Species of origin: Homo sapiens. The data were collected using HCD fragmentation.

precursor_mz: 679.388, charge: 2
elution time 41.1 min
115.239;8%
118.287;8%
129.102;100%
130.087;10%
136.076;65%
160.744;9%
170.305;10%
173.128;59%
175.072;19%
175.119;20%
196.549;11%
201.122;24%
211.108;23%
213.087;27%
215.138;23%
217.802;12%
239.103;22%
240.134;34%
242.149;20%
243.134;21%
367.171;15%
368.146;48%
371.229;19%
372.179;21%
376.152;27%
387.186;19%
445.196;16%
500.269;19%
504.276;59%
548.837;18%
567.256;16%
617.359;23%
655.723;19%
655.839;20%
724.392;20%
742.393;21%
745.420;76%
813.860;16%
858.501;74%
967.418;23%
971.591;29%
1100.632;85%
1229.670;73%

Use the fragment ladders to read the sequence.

Precursor: m/z 679.388; charge: 2+; neutral mass: 1356.761 Da.

y series | from C-terminus | start H2O + H+ (19.018):
y1 175.119: +156.101 = R
y? 504.276: +329.157 = a gap, left open
y? 617.359: +113.083 = L/I
y? 745.420: +128.061 = Q
y? 858.501: +113.081 = L/I
y? 971.591: +113.090 = L/I
y? 1100.632: +129.041 = E
y? 1229.670: +129.038 = E
From the end of the y ladder to the whole peptide (MH+): 128.10 = K

b series, read from the N-terminus, beginning at a proton (1.007):
b? 387.186: +386.179 = a gap, left open
b? 500.269: +113.083 = L/I

Sequence with mass gaps: KEELLQL{329.157}R. Any L could be I.

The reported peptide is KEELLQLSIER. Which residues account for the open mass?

The gap of 329.157 is SIE, calculated 329.159.
The peptide's calculated mass is 1356.761 Da.

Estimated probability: 99%
Fragment annotation: 173.128 [internal LS-CO] | 175.119 [y1] | 201.122 [internal LS] | 215.138 [internal EL-CO] | 240.134 [b2-H2O] | 242.149 [internal LQ] | 243.134 [internal EL] | 387.186 [b3] | 500.269 [b4] | 504.276 [y4] | 617.359 [y5] | 724.392 [b6-NH3] | 745.420 [y6] | 858.501 [y7] | 971.591 [y8] | 1100.632 [y9] | 1229.670 [y10]